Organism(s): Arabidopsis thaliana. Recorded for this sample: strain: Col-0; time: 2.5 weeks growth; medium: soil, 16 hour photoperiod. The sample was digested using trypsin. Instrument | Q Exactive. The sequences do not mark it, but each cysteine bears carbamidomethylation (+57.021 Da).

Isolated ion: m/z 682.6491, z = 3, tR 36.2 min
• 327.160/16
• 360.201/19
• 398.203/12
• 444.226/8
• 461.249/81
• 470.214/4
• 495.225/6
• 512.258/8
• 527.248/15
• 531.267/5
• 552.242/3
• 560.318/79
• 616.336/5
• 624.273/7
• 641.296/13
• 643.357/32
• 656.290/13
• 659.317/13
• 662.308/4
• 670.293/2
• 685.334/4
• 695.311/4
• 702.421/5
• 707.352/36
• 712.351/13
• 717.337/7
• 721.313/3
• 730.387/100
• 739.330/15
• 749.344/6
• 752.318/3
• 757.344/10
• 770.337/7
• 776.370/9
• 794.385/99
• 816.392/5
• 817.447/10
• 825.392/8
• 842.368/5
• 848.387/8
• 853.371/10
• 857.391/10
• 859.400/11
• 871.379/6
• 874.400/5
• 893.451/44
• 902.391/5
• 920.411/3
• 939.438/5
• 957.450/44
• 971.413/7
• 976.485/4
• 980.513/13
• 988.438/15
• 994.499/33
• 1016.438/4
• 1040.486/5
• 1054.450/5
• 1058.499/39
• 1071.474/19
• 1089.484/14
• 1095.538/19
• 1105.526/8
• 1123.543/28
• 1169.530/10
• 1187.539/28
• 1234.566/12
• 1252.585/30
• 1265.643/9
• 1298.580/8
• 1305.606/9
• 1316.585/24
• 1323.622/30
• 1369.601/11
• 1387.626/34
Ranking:
- AFNPTQAEETYSM[+15.9949]VTANR: very strong, 99%
Mods: oxidation on M13
Explained intensity: 80%
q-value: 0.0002
Protein match: Photosystem II D2 protein (psbD, P56761)
Organism: Arabidopsis thaliana
Order not fixed by the main ion series: A1-N3, P4-Q6, A16-R18
Ion assignments: 360.20 -> y3, 461.25 -> y4, 560.32 -> y5, 707.35 -> y6, 794.39 -> y7, 957.45 -> y8, 1058.50 -> y9, 1187.54 -> y10, 1316.59 -> y11, 1387.63 -> y12, 857.39 -> y15++, 659.32 -> b6, 859.40 -> b8, 988.44 -> b9, 1089.48 -> b10, 444.23 -> y4-NH3, 643.36 -> y6-CH4SO, 730.39 -> y7-CH4SO, 776.37 -> y7-H2O, 893.45 -> y8-CH4SO, 939.44 -> y8-H2O, 994.50 -> y9-CH4SO, 1040.49 -> y9-H2O, 1123.54 -> y10-CH4SO, 1169.53 -> y10-H2O, 1252.59 -> y11-CH4SO, 1298.58 -> y11-H2O, 1323.62 -> y12-CH4SO, 1369.60 -> y12-H2O, 749.34 -> y13-H2O++, 825.39 -> y15-CH4SO++, 848.39 -> y15-H2O++, 712.35 -> b7-H2O, 842.37 -> b8-NH3, 971.41 -> b9-NH3, 1071.47 -> b10-H2O, 398.20 -> internal-PTQA, 527.25 -> internal-PTQAE, 656.29 -> internal-PTQAEE